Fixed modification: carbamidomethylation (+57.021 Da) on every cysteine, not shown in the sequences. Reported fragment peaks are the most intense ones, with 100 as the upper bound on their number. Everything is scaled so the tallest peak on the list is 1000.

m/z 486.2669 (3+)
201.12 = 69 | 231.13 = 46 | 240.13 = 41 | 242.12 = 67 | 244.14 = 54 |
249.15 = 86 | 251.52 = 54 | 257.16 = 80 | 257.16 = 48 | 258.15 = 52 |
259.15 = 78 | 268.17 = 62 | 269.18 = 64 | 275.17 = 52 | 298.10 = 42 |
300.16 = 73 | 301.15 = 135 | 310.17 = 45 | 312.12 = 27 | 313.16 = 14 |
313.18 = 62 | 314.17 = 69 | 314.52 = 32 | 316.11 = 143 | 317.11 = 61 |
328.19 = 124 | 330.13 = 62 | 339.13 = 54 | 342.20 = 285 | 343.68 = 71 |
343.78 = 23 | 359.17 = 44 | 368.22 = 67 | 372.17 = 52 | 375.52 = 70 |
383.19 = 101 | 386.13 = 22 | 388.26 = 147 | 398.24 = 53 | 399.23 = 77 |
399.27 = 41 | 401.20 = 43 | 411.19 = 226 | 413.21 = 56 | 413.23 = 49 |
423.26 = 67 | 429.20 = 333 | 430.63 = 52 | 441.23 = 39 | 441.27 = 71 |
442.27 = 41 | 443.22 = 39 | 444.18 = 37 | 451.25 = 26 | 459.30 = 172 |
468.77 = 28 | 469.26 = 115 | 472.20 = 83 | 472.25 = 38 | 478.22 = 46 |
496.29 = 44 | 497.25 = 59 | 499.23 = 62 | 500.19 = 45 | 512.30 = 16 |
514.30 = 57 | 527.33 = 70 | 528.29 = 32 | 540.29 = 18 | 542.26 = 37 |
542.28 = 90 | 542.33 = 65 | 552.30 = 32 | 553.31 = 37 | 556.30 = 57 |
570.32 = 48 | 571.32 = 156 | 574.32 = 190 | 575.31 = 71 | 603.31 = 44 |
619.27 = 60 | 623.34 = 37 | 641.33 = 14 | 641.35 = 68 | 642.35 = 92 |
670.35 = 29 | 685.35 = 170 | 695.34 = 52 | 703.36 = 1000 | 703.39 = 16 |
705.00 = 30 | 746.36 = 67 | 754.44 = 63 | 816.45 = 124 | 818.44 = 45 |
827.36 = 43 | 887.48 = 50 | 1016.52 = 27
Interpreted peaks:
275.17 y2
388.26 y3
459.30 y4
574.32 y5
703.36 y6
816.45 y7
887.48 y8
1016.52 y9
328.19 b3
441.27 b4
570.32 b5
641.35 b6
754.44 b7
258.15 y2-NH3
442.27 y4-NH3
556.30 y5-H2O
685.35 y6-H2O
423.26 b4-H2O
552.30 b5-H2O
623.34 b6-H2O
201.12 a2
300.16 internal DAL
316.11 internal EDA
342.20 internal VIE
429.20 internal AIED
Best candidate: EVVIEAIEDALQK, probability 0.99
Explained intensity: 46%
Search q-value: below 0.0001
Protein: Transcription termination/antitermination protein NusA (nusA, A0A0H3C3M7)
Protein positions: 28-40
Taxon: Caulobacter vibrioides
Residues whose order the peaks leave open: E1-V3, Q12-K13

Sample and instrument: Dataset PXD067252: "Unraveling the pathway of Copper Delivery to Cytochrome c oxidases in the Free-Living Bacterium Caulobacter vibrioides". The sample was taken from Caulobacter vibrioides NA1000. Recorded for this sample: strain: NA1000; material: whole cells. Cleavage enzyme: trypsin. Tandem mass spectra were obtained on timsTOF Pro.